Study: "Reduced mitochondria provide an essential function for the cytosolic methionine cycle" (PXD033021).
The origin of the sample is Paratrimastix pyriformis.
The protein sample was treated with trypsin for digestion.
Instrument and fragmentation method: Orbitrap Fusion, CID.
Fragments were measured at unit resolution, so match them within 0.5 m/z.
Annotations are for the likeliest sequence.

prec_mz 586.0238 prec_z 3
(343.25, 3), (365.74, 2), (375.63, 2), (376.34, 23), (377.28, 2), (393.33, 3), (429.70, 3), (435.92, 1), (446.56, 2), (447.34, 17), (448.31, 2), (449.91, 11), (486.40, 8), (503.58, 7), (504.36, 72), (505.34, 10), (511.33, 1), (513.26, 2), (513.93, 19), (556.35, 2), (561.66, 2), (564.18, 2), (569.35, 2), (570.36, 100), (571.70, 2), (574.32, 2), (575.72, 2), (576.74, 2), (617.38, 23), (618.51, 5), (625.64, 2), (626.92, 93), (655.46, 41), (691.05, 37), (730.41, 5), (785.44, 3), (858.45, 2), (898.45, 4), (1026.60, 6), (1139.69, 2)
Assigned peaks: 376.34 is y(1)+, 447.34 is y(2)+, 504.36 is y(3)+, 617.38 is y(4)+, 730.41 is y(5)+, 365.74 is y(5)++, 429.70 is y(6)++, 343.25 is b(1)+, 511.33 is b(3)+, 785.44 is b(5)+, 898.45 is b(6)+, 449.91 is b(6)++, 1026.60 is b(7)+, 513.93 is b(7)++, 1139.69 is b(8)+, 570.36 is b(8)++, 626.92 is b(9)++, 655.46 is b(10)++, 691.05 is b(11)++, 486.40 is y(7)++ or y(3)-H2O+, 377.28 is y(1)+ iso1, 448.31 is y(2)+ iso1, 505.34 is y(3)+ iso1, 618.51 is y(4)+ iso1
Ranking: {"(+229.16)-IPAC(+57.02)NLQILGAK(+229.16)": "99%"}
Chemical formula: C73[13C]8H140N18[15N]2O20S
Calculated monoisotopic mass: 1755.0483 Da
Bonds covered: 9 of 11
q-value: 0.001
From protein: U4/U6 small nuclear ribonucleoprotein Prp31 (PAPYR_12035, A0ABQ8U6K0)
Protein positions: 77-88
Species: Paratrimastix pyriformis
Neutral mass: 1755.050 Da
Cleavage: one end was not made by the enzyme